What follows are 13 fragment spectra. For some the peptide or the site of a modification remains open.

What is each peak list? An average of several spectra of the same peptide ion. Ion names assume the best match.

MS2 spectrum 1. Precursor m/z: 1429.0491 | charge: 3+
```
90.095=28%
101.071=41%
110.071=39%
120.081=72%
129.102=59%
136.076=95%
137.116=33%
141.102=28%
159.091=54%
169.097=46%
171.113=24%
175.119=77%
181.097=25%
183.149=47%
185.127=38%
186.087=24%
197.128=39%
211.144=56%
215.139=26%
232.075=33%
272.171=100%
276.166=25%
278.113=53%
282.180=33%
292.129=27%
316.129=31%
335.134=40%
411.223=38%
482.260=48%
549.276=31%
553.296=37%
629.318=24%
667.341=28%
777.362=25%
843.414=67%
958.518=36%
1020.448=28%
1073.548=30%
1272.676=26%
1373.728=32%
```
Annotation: y1 +R = 175.119, y8 = 958.518, y9 +D = 1073.548, y11 +AK = 1272.676, y12 +T = 1373.728, b2 +AC[Carbamidomethyl] = 232.075, b6 = 629.318, b8 +VN[Deamidated] = 843.414, imm(Q) = 101.071
Ranking:
1) AC[Carbamidomethyl]IAGRVN[Deamidated]GELVDAC[Carbamidomethyl]DLIENDAQLSIITAKDEEGLEIIR (0.60)
2) another sequence or form (0.40)

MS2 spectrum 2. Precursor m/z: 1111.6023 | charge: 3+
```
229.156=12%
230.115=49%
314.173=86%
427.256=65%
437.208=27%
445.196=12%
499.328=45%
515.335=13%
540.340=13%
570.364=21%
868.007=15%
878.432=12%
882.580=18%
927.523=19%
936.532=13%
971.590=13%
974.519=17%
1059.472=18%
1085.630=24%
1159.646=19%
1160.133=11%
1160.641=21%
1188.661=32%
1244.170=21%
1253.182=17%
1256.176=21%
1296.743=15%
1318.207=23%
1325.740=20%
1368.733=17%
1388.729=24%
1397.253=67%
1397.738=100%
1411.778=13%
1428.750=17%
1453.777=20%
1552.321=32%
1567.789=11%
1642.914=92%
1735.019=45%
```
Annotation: y5 = 499.328, y6 +A = 570.364, y9 +AKL = 882.580, y13 = 1296.743, y14 +D = 1411.778, y17 +PLI = 1735.019, y17++ = 868.007, y18++ +H = 936.532, y22++ = 1160.133, y23++ +G = 1188.661, y25++ +MQ = 1318.207, y26++ +T = 1368.733, y27++ +G = 1397.253, y28++ +L = 1453.777, b3 +AIE = 314.173, b4 +L = 427.256, b5 +L = 540.340, y18-H2O++ = 927.523, y24-NH3++ = 1244.170, y27-NH3++ = 1388.729, y22++ isotope = 1160.641, y27++ isotope = 1397.738
Ranking:
1) AIELLGTMQGGYNIHPLIDALDDAKLAPIAAK (0.90)
Share of listed intensity explained: 62%

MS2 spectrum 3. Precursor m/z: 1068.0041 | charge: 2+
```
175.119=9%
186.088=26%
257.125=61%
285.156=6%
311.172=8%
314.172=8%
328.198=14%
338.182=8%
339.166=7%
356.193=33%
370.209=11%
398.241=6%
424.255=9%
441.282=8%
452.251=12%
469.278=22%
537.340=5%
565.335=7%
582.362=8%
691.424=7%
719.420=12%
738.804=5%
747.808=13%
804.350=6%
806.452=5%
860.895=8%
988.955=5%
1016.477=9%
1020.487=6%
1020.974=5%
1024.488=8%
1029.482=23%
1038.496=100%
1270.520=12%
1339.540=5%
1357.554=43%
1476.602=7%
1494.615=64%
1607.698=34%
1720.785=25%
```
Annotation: y1 +R = 175.119, y2 +Y = 338.182, b2 +AN = 186.088, b3 +A = 257.125, b4 +V = 356.193, b5 +L = 469.278, b6 +L = 582.362, b7 +H = 719.420, b8 +S = 806.452, b4-NH3 = 339.166, b5-NH3 = 452.251, b6-NH3 = 565.335, a4 = 328.198, a5 = 441.282, a7 = 691.424, internal NAV = 285.156, internal NAVL = 398.241
Ranking:
1) ANAVLLHSC[Carbamidomethyl]EVTSGTPGCYR (0.90)
Share of listed intensity explained: 37%

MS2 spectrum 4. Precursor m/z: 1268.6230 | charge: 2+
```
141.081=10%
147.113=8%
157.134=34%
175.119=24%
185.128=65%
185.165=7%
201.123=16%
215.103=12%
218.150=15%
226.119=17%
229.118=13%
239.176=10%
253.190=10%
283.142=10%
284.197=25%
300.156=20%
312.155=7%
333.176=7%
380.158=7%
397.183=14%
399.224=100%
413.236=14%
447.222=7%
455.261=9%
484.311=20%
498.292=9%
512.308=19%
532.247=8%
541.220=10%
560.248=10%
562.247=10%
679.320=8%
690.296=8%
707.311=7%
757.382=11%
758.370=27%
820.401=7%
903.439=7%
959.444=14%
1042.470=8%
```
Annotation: y1 +K = 147.113, y2 +A = 218.150, y3 +N[Deamidated] = 333.176, y4 +N = 447.222, y5 +D = 562.247, y7 +PV = 758.370, y10 +GGS = 959.444, b2 +AL = 185.128, b3 +V = 284.197, b4 +D = 399.224, b5 +I = 512.308, y2-NH3 = 201.123, y11-CH4SO = 1042.470, a2 = 157.134, a5 = 484.311, internal VD = 215.103, internal PQ = 226.119, internal DI = 229.118, internal PQG = 283.142, internal PVD = 312.155, internal PQGN = 397.183, internal PVDNN[Deamidated] = 541.220, internal PQGNY = 560.248, internal PQGNYF = 707.311
Ranking:
1) ALVDIVPQGNYFLM[Oxidation]GGSPVDNN[Deamidated]AK (0.85)
2) another sequence or form (0.15)
Share of listed intensity explained: 74%

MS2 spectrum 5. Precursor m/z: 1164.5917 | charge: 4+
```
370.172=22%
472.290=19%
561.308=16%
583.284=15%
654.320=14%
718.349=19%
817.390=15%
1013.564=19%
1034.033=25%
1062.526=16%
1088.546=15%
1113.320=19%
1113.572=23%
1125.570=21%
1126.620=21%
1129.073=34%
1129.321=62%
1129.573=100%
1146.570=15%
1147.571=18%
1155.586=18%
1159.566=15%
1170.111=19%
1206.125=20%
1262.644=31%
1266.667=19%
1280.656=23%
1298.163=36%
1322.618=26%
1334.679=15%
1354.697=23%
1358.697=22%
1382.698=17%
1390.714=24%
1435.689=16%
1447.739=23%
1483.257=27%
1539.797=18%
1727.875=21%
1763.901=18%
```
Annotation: y5 = 561.308, y17++ = 1034.033, y20++ +SGK = 1170.111, y22++ +NA = 1262.644, y23++ +A = 1298.163, y24++ +L = 1354.697, y26++ +DA = 1447.739, y27++ +A = 1483.257, y36+++ = 1334.679, y42++++ = 1129.073, b7 = 583.284, b8 +A = 654.320, b9 +Y = 817.390, internal PGSQ = 370.172, y42++++ isotope = 1129.321, y42++++ 2nd isotope = 1129.573
Ranking:
1) AAPGSQAAYSNLAFDLLADALANASGKPYTQLFEEQITRPLGM[Oxidation]K (0.90)
Share of listed intensity explained: 51%

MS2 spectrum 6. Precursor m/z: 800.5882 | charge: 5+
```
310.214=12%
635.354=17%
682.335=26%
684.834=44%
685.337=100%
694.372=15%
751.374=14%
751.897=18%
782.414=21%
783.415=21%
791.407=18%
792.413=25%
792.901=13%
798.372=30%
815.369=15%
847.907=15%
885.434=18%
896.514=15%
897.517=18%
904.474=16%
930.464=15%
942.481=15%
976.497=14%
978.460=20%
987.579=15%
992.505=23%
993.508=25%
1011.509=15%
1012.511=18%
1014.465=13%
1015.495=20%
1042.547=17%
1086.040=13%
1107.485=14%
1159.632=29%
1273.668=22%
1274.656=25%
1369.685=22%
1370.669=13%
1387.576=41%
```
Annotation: y9 = 1015.495, y12++ +PNH = 682.335, y14++ +TM = 798.372, y15++ +V = 847.907, y18++ +GEM[Oxidation] = 1014.465, y20++ +GE = 1107.485
Ranking:
1) AMAVIDPVKLVIEN[Deamidated]YQGEGEM[Oxidation]VTMPNHPNKPEMGSR (0.50)
2) AMAVIDPVKLVIEN[Deamidated]YQGEGEMVTM[Oxidation]PNHPNKPEMGSR (0.05)
3) another sequence or form (0.45)

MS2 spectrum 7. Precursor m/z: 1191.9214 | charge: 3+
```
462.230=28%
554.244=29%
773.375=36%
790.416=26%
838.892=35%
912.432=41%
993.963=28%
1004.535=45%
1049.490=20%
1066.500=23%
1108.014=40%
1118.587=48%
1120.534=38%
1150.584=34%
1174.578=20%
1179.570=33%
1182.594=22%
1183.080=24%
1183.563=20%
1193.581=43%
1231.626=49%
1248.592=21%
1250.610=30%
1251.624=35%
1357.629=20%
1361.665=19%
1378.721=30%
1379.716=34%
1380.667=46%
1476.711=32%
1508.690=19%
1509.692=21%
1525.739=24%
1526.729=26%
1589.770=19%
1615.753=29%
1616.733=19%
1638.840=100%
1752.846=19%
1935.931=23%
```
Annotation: y4 = 462.230, y7 +QTV = 790.416, y9 +TL = 1004.535, y10 +N = 1118.587, y11 +L = 1231.626, y12 +F = 1378.721, y14 +PY = 1638.840, b11 = 1251.624, b12 +E = 1380.667, b13 +E = 1509.692, b16 +K[Acetyl]QQ = 1935.931, y7-NH3 = 773.375, y12-NH3 = 1361.665, b9-H2O = 1049.490, y12 isotope = 1379.716
Ranking:
1) AN[Deamidated]ELTWHDVLAEEK[Acetyl]QQPYFLNTLQTVASER (0.85)
2) [Acetyl]-AN[Deamidated]ELTWHDVLAEEKQQPYFLNTLQTVASER (0.05)
Share of listed intensity explained: 45%

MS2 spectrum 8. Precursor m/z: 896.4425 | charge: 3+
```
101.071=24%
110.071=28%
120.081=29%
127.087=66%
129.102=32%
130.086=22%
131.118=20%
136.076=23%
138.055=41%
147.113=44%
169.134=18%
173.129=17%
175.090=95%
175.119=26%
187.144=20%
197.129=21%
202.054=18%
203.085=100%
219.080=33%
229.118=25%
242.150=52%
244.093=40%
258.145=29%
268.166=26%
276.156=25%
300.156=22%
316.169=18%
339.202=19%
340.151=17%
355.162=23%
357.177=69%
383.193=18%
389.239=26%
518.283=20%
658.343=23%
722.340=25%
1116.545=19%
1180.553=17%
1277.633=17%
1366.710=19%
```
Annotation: y1 +K = 147.113, y2 +E = 276.156, y3 +L = 389.239, y4 +E = 518.283, y6 +GM[Oxidation] = 722.340, y10 = 1180.553, b2 +AM = 203.085, b3 +L = 316.169, y1-H2O = 129.102, y1-NH3 = 130.086, y2-H2O = 258.145, y6-CH4SO = 658.343, y10-CH4SO = 1116.545, a2 = 175.090, internal EIG = 300.156, imm(Q) = 101.071
Ranking:
1) AMLQDIATLTGGTVISEEIGM[Oxidation]ELEK + a sodium ion in place of a proton (+21.982 Da) (site open) (0.90)

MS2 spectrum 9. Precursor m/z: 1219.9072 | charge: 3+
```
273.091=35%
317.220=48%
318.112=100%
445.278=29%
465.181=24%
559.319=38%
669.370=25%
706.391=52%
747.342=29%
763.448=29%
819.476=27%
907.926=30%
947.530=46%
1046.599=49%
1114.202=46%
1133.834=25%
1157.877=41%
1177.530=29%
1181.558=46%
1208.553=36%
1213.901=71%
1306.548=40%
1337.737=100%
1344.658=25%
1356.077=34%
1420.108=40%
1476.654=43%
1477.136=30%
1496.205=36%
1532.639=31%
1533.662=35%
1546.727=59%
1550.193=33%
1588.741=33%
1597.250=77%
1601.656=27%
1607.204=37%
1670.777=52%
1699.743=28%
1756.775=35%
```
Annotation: y3 +GLK = 317.220, y4 +Q = 445.278, y5 +N = 559.319, y6 +F = 706.391, y7 +I = 819.476, y8 +Q = 947.530, y9 +V = 1046.599, y12 +PGH = 1337.737, y12++ = 669.370, b22++ = 1306.548, b23++ +V = 1356.077, b24++ +Q = 1420.108, b25++ +I = 1476.654, b26++ +F = 1550.193, b27++ +N = 1607.204, b29++ +QG = 1699.743, precursor-H2O+++ = 1213.901, b25++ isotope = 1477.136
Ranking:
1) AMFTTSSENREYC[Carbamidomethyl]IKPMNC[Carbamidomethyl]PGHVQIFNQGLK (0.90)
Share of listed intensity explained: 47%

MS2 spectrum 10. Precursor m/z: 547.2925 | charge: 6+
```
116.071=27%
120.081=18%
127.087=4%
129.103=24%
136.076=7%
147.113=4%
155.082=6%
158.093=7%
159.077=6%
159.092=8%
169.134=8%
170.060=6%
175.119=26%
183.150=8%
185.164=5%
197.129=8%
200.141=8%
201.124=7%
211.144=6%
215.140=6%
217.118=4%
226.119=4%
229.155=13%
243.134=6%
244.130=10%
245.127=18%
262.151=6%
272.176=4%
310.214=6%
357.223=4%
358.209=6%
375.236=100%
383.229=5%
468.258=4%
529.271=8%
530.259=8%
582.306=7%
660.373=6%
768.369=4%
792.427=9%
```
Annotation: y1 +R = 175.119, y2 +S = 262.151, y3 +L = 375.236, y6 +IGD = 660.373, b2 +AK = 200.141, y1-NH3 = 158.093, y2-NH3 = 245.127, y3-H2O = 357.223, y3-NH3 = 358.209, y5-H2O = 529.271, y5-NH3 = 530.259, internal TG = 159.077, internal PV-CO = 169.134, internal PI-CO = 183.150, internal PV = 197.129, internal LS = 201.124, internal PI = 211.144, internal LE-CO = 215.140, internal LE = 243.134, internal PVL = 310.214
Ranking:
1) AKPVLLEPIMKVEVETPEENTGDVIGDLSR (0.60)
2) another sequence or form (0.40)

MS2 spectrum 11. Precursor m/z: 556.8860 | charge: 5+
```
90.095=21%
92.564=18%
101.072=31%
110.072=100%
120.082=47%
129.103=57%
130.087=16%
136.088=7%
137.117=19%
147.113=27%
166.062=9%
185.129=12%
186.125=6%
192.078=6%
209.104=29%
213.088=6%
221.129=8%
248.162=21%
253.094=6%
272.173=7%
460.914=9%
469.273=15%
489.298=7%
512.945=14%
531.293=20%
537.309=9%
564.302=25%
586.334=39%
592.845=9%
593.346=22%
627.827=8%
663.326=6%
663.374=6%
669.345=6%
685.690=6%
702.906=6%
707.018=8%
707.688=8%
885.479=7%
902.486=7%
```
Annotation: y1 +K = 147.113, y2 +T = 248.162, y5 +STQ = 564.302, y6 +V = 663.374, b2 +AH = 209.104, b11++ = 592.845, y1-H2O = 129.103, y1-NH3 = 130.087, b8-NH3 = 885.479, internal GK = 186.125, internal DH = 253.094, internal PGKTF = 531.293, imm(Q) = 101.072, imm(H) = 110.072, imm(F) = 120.082
Ranking:
1) AHGRPVRQPGKTFATM[Oxidation]DHNVSTQTK (0.90)
Share of listed intensity explained: 59%

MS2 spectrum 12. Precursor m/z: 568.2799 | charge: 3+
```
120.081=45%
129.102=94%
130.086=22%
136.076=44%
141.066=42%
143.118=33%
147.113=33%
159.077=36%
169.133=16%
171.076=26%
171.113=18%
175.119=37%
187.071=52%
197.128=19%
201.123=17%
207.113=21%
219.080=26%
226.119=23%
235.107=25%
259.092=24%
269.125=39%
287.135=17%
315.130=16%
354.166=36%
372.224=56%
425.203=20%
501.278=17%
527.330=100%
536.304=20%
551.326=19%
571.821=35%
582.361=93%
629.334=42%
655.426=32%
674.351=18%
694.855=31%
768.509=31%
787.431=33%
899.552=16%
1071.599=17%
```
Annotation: y1 +R = 175.119, y5 = 527.330, y6 +K = 655.426, y7 +L = 768.509, y8 +M = 899.552, y10 +GN[Deamidated] = 1071.599, y10++ = 536.304, y11++ +A = 571.821, y12++ +D = 629.334, y13++ +M = 694.855, b2 +AD = 187.071, b4 +GA = 315.130, a2 = 159.077, a4 = 287.135
Ranking:
1) ADGAMDAGN[Deamidated]MLKPALAR (0.99)
Share of listed intensity explained: 36%

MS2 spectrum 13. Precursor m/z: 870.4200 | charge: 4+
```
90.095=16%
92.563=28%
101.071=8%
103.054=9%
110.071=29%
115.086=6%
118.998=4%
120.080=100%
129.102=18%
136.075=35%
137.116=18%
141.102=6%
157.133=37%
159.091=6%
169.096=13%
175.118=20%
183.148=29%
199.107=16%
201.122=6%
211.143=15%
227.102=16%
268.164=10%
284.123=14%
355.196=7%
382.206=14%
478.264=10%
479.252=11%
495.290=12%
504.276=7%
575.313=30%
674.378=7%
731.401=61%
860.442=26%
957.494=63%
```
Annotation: y1 +R = 175.118, y4 +ETV = 504.276, y5 +A = 575.313, y6 +V = 674.378, y7 +G = 731.401, y8 +E = 860.442, y9 +P = 957.494, y9++ = 479.252, a2 = 157.133, internal AP-CO = 141.102, internal AP = 169.096, internal PL-CO = 183.148, internal PE-CO = 199.107, internal TV = 201.122, internal PL = 211.143, internal PE = 227.102, internal PLG = 268.164, internal PEG = 284.123, internal PLGN = 382.206, internal PLGNL = 495.290, imm(H) = 110.071, imm(F) = 120.080, imm(Y) = 136.075
Ranking:
1) ALAPLGNLIAFDVHSTDYCGDFSNPEGVAETVR (0.60)
2) another sequence or form (0.40)

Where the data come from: The sample was prepared from Escherichia coli. Fragmentation mode: HCD.